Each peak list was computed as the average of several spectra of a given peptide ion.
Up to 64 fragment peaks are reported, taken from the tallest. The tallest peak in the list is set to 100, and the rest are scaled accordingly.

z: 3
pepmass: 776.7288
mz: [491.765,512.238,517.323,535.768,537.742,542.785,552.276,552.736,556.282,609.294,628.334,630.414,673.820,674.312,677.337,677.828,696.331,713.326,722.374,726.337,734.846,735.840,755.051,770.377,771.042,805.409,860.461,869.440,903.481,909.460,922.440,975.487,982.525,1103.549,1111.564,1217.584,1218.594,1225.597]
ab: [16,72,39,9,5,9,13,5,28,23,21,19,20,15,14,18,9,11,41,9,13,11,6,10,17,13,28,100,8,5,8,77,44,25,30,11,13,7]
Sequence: SSTHVPLFIENQDN[+0.9840]DIGTIVK, probability 99%
Mods: deamidation on N14 | Elemental formula: C102H162N26O36 | Cleavages seen: 11 of 20
Annotated peaks: y5 (517.323) | y6 (630.414) | y8 (860.461) | y9 (975.487) | y10 (1103.549) | y10++ (552.276) | y11 (1217.584) | y12++ (673.820) | b5 (512.238) | b6 (609.294) | b7 (722.374) | b8 (869.440) | b9 (982.525) | b9++ (491.765) | b10 (1111.564) | b10++ (556.282) | b11 (1225.597) | b12++ (677.337) | b13++ (734.846) | b13-NH3++ (726.337) | precursor-NH3+++ (771.042) | y12++ M+1 (674.312) | b12++ M+1 (677.828) | y11 M+1 (1218.594)

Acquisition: The origin of the sample is Zea mays. The technique used to fragment the peptides was CID.